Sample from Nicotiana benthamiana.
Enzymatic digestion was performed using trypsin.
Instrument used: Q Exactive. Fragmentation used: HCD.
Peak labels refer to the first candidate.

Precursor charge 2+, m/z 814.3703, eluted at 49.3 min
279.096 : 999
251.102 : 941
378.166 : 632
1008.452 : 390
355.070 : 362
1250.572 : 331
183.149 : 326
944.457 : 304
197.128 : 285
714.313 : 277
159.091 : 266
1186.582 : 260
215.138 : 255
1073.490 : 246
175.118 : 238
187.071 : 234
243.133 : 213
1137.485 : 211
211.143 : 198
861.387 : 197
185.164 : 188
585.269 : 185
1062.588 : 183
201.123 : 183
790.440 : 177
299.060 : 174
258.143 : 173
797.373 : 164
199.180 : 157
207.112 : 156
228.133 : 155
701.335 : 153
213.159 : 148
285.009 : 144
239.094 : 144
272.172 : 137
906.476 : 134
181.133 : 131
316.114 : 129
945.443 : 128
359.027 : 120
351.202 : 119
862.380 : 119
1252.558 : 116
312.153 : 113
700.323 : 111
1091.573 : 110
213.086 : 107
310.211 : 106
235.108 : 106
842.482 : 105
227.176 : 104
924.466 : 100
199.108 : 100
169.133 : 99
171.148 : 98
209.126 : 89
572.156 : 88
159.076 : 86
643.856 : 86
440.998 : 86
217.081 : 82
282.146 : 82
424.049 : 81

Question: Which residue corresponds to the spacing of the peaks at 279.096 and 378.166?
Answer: Gap 99.070: valine (V), residue mass 99.068.

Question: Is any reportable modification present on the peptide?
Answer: Yes. What should be reported: oxidation on M10.

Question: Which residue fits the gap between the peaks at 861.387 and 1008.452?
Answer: The gap amounts to 147.065; the matching residue is phenylalanine (F) at residue mass 147.068.

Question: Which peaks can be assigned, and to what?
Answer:
351.202: y3 +GFK
585.269: y5 +SM[+15.9949]
714.313: y6 +E
861.387: y7 +F
1008.452: y8 +F
1137.485: y9 +E
1250.572: y10 +L
279.096: b2 +DY
378.166: b3 +V
1073.490: y9-CH4SO
1186.582: y10-CH4SO
251.102: a2

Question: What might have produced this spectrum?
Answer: DYVLEFFESM[+15.9949]GFK (0.99)

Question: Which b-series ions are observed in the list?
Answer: b2 and b3.